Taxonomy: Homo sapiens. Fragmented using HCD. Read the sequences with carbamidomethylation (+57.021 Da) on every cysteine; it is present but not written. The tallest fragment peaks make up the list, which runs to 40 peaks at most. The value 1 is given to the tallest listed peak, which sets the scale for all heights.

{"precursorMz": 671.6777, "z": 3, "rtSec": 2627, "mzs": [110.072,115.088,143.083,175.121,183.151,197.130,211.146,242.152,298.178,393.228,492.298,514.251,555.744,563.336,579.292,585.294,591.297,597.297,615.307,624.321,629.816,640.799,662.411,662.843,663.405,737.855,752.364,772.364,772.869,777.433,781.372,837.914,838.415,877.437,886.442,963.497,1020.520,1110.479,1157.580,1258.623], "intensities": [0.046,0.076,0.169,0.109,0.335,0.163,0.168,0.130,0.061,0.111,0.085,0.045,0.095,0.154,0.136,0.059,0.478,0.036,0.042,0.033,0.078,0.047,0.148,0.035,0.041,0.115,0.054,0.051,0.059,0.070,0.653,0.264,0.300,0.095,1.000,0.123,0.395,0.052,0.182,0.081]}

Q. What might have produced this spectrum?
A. AAVPLSSETHGGEDVAVFAR
Probability correct: 99%

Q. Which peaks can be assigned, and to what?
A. 175.121 = y1+ +R | 393.228 = y3+ +FA | 492.298 = y4+ +V | 563.336 = y5+ +A | 777.433 = y7+ +DV | 963.497 = y9+ +GE | 1020.520 = y10+ +G | 1157.580 = y11+ +H | 579.292 = y11++ | 1258.623 = y12+ +T | 629.816 = y12++ | 737.855 = y14++ +SE | 781.372 = y15++ +S | 837.914 = y16++ +L | 886.442 = y17++ +P | 591.297 = y17+++ | 624.321 = y18+++ +V | 143.083 = b2+ +AA | 242.152 = b3+ +V | 772.364 = y15-H2O++ | 877.437 = y17-H2O++ | 752.364 = b16-H2O++ | 115.088 = a2+ | 183.151 = internal PL-CO | 197.130 = internal VP | 211.146 = internal PL | 298.178 = internal PLS | 615.307 = internal PLSSET | 110.072 = imm(H) | 772.869 = y15-H2O++ isotope | 838.415 = y16++ isotope